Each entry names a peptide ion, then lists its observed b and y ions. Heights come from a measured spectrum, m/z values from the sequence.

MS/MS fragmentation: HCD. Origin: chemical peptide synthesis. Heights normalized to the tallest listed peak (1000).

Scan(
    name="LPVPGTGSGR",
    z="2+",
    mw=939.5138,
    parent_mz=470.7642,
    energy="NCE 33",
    ms2=[(175.119, 76, "y1+"), (211.144, 406, "b2+"), (310.213, 74, "b3+"), (316.162, 321, "y7++"), (365.696, 34, "y8++"), (414.222, 36, "y9++"), (477.242, 57, "y5+"), (534.263, 85, "y6+"), (631.316, 1000, "y7+"), (730.384, 139, "y8+"), (827.437, 51, "y9+")]
)

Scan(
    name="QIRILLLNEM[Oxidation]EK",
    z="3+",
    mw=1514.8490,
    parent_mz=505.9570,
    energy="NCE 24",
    ms2=[(147.113, 29, "y1+"), (242.150, 15, "b2+"), (256.171, 22, "b4++"), (276.155, 23, "y2+"), (312.713, 156, "b5++"), (333.642, 52, "y5++"), (369.255, 200, "b6++"), (390.184, 168, "y6++"), (398.251, 12, "b3+"), (423.191, 69, "y3+"), (425.797, 52, "b7++"), (446.726, 52, "y7++"), (482.819, 13, "b8++"), (511.335, 121, "b4+"), (547.340, 13, "b9++"), (552.233, 173, "y4+"), (624.419, 449, "b5+"), (637.860, 84, "y10++"), (666.276, 1000, "y5+"), (685.379, 11, "b11++"), (694.403, 43, "y11++"), (737.503, 702, "b6+"), (779.360, 496, "y6+"), (850.587, 75, "b7+"), (892.444, 119, "y7+"), (964.630, 4, "b8+"), (1005.529, 5, "y8+")]
)

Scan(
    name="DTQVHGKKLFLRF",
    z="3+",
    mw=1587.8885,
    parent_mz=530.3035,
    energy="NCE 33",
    ms2=[(166.086, 975, "y1+"), (217.082, 876, "b2+"), (322.187, 69, "y2+"), (345.140, 149, "b3+"), (412.263, 151, "y6++"), (435.271, 253, "y3+"), (444.209, 85, "b4+"), (447.743, 159, "b8++"), (504.285, 136, "b9++"), (504.821, 278, "y8++"), (573.351, 1000, "y9++"), (581.268, 68, "b5+"), (582.340, 673, "y4+"), (622.885, 640, "y10++"), (686.914, 442, "y11++"), (695.424, 507, "y5+"), (737.438, 48, "y12++"), (766.384, 138, "b7+"), (823.519, 193, "y6+"), (951.614, 41, "y7+"), (1008.635, 167, "y8+"), (1145.694, 36, "y9+")]
)

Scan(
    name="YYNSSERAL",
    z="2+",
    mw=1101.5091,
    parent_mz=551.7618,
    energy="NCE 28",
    ms2=[(132.102, 9, "y1+"), (203.139, 10, "y2+"), (327.134, 209, "b2+"), (331.677, 3, "y6++"), (359.240, 32, "y3+"), (388.698, 9, "y7++"), (441.177, 51, "b3+"), (450.696, 7, "b7++"), (470.230, 22, "y8++"), (486.215, 8, "b8++"), (488.283, 54, "y4+"), (528.209, 12, "b4+"), (575.315, 151, "y5+"), (615.241, 1, "b5+"), (662.347, 300, "y6+"), (776.390, 1000, "y7+"), (900.385, 11, "b7+"), (939.453, 160, "y8+"), (971.422, 7, "b8+")]
)

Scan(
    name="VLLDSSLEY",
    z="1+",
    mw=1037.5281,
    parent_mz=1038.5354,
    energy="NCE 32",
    ms2=[(182.081, 32, "y1+"), (213.160, 1000, "b2+"), (311.124, 75, "y2+"), (326.244, 223, "b3+"), (424.208, 30, "y3+"), (441.271, 383, "b4+"), (528.303, 88, "b5+"), (615.335, 175, "b6+"), (728.419, 32, "b7+"), (857.461, 19, "b8+")]
)

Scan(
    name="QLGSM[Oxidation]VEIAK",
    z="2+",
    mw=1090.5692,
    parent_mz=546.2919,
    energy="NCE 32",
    ms2=[(147.113, 391, "y1+"), (218.150, 589, "y2+"), (242.150, 128, "b2+"), (299.171, 44, "b3+"), (331.234, 313, "y3+"), (353.694, 100, "y6++"), (397.210, 118, "y7++"), (425.721, 62, "y8++"), (460.277, 346, "y4+"), (482.263, 49, "y9++"), (559.345, 451, "y5+"), (706.380, 289, "y6+"), (793.412, 170, "y7+"), (850.434, 1000, "y8+"), (945.471, 16, "b9+"), (963.518, 98, "y9+")]
)